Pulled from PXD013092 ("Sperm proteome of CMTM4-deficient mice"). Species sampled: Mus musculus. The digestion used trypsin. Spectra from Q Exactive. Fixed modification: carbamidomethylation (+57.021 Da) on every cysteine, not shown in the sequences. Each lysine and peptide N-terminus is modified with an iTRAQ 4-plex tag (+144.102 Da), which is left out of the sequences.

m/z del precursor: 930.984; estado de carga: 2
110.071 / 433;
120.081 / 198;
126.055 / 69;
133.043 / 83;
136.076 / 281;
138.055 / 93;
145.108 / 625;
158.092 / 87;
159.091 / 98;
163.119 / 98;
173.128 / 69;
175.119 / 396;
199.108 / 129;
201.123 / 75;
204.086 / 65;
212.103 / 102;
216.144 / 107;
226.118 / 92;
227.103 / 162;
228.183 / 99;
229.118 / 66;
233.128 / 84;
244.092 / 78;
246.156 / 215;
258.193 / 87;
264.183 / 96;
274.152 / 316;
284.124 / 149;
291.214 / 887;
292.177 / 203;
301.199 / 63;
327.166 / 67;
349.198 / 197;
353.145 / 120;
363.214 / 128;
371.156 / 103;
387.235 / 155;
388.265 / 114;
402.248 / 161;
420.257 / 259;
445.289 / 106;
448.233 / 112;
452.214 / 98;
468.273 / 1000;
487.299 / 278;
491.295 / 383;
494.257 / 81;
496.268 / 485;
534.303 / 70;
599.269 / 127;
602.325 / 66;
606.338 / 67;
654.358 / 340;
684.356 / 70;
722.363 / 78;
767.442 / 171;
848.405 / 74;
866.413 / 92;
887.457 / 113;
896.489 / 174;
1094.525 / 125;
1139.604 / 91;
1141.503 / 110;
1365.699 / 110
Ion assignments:
* 120.081 = imm(F)
* 136.076 = imm(Y)
* 145.108 = whole tag
* 199.108 = PE-CO internal
* 201.123 = VE-CO internal
* 227.103 = PE internal
* 229.118 = VE internal
* 264.183 = a1
* 284.124 = PEG internal
* 291.214 = y1
* 292.177 = b1
* 349.198 = b2
* 371.156 = PEGS internal
* 402.248 = y2-H2O
* 420.257 = y2
* 468.273 = a3
* 491.295 = y3
* 496.268 = b3
* 599.269 = PEGSVE internal
* 654.358 = y4
* 722.363 = b5
* 767.442 = y5
* 848.405 = b7-H2O
* 866.413 = b7
* 896.489 = y6
* 1094.525 = b9
* 1139.604 = y9
* 1365.699 = y11
Putative IDs:
  FGFPEGSVELYAEK, probability 0.99
Calculated monoisotopic mass: 1859.9549 Da; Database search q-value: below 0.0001; Protein: Small ribosomal subunit protein uS3 (Rps3, P62908); Residues: 77-90; Taxon: Mus musculus; Precursor neutral mass: 1859.953 Da